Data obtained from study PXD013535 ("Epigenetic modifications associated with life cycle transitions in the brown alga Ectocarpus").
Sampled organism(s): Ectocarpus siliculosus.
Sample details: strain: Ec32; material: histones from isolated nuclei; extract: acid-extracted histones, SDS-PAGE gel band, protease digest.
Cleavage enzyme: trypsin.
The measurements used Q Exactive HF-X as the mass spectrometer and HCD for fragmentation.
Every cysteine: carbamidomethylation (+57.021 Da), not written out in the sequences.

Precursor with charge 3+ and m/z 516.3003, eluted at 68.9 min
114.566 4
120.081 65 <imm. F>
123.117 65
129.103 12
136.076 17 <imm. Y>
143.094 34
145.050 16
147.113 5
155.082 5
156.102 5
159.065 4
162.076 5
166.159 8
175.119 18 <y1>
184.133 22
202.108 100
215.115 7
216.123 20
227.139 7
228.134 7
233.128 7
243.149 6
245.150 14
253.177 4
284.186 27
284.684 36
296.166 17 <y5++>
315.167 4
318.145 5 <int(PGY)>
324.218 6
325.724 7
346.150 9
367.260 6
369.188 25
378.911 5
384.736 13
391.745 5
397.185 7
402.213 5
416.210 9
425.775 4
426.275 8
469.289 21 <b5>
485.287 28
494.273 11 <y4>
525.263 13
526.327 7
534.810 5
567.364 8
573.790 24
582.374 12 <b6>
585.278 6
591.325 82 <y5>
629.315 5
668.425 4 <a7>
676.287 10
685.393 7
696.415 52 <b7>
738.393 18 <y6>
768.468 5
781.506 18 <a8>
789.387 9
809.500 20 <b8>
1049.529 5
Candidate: RGVGVLNIFPGYVR
Posterior probability: 99%
Alternatives: none
Mods: none | Formula: C72H115N21O17 | Monoisotopic mass: 1545.8780 Da | Mass error: +0.7 ppm | Backbone bonds with an ion: 7 of 13 | Protein match: Uncharacterized protein (Esi_0182_0044, D8LGZ6) | Protein positions: 272-285 | Organism: Ectocarpus siliculosus | Observed mass: 1545.879 Da | Stretches of unproven order: R1-V5, G11-V13